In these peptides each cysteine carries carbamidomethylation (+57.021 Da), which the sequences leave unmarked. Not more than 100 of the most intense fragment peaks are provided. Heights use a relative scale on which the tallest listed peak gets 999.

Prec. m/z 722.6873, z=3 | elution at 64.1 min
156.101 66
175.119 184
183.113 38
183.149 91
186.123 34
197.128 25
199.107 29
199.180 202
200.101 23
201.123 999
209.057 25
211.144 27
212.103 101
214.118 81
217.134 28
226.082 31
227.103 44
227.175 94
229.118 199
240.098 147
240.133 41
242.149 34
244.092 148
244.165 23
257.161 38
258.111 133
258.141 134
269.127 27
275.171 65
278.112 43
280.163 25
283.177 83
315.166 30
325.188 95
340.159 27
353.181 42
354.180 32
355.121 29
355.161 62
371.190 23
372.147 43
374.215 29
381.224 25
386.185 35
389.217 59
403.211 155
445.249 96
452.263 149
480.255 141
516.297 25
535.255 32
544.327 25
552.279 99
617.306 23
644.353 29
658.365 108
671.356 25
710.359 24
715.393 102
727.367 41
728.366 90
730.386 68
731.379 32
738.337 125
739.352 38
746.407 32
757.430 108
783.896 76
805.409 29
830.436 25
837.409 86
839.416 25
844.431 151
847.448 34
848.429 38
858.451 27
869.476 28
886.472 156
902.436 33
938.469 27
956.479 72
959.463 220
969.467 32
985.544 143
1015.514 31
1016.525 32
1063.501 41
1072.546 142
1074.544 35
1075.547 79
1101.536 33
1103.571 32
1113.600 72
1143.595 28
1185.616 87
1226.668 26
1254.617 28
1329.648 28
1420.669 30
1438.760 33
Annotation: 275.17 is y2, 389.22 is y3, 552.28 is y4, 738.34 is y6, 837.41 is y7, 1063.50 is y9, 727.37 is y12^2, 783.90 is y13^2, 969.47 is y16^2, 229.12 is b2, 956.48 is b8, 1329.65 is b11, 257.16 is y2-H2O, 258.14 is y2-NH3, 535.26 is y4-NH3, 839.42 is y14-NH3^2, 938.47 is b8-H2O, 201.12 is a2
Proposed peptides:
1) DIDQQLSRFPEVGEYNQK: 99%
Modifications: none
Calculated monoisotopic mass: 2165.0389 Da
Matched intensity: 30%
Neutral mass: 2165.040 Da
Order not fixed by the main ion series: D1-I2, D3-Q5, S7-R8, P10-E11, G13-E14, Q17-K18
Probable second peptide in the scan: EQIIDEAQLPMR, charge 2, m/z 721.87; its peaks: 175.12 is y1, 371.19 is b3, 403.21 is y3, 516.30 is y4, 644.35 is y5, 715.39 is y6, 844.43 is y7, 959.46 is y8, 1072.55 is y9

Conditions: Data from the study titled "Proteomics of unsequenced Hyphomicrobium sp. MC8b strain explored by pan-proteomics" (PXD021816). The origin of the sample is Hyphomicrobium sp. MC8b. Recorded for this sample: strain: MC8b; material: cells; medium: mineral minimal medium; time: exponential phase; genome: PRJEB40967. Digestion protease: trypsin. Which instrument? Q Exactive HF.